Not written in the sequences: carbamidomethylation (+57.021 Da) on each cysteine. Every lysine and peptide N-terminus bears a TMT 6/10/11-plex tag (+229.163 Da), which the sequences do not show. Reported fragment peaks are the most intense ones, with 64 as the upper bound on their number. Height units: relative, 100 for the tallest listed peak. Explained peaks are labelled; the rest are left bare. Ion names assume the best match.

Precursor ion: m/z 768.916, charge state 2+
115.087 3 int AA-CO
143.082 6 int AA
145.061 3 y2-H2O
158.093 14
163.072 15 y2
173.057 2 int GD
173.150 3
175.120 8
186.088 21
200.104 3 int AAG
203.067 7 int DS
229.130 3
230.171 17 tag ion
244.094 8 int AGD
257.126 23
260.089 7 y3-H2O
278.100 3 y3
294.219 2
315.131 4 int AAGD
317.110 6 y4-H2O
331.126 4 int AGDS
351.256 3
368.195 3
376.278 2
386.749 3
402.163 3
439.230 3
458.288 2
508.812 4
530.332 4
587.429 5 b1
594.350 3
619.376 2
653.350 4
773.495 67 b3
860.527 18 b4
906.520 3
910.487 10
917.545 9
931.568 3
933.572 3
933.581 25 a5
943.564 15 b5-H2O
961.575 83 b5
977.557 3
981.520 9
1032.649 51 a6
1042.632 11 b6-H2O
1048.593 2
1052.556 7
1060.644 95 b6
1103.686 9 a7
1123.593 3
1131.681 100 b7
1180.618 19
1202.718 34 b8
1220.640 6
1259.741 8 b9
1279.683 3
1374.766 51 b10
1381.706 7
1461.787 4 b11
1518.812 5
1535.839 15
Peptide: KADSTVAAGDSG, probability 0.99
Theoretical neutral mass: 1535.8197 Da
Intensity explained: 75%
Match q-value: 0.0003
From protein: ATP-dependent Clp protease ATP-binding subunit (clpC2, Q0K1F3)
Species: Cupriavidus necator
Precursor neutral mass: 1535.817 Da
Cleavage: one end was not made by the enzyme
Order not fixed by the main ion series: A2-D3

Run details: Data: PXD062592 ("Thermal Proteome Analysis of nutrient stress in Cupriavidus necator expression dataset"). The sample material stems from Cupriavidus necator H16. The digest was prepared with trypsin. Spectrometer: Q Exactive. Fragment m/z values are singly charged equivalents where a charge could be assigned, and as recorded otherwise.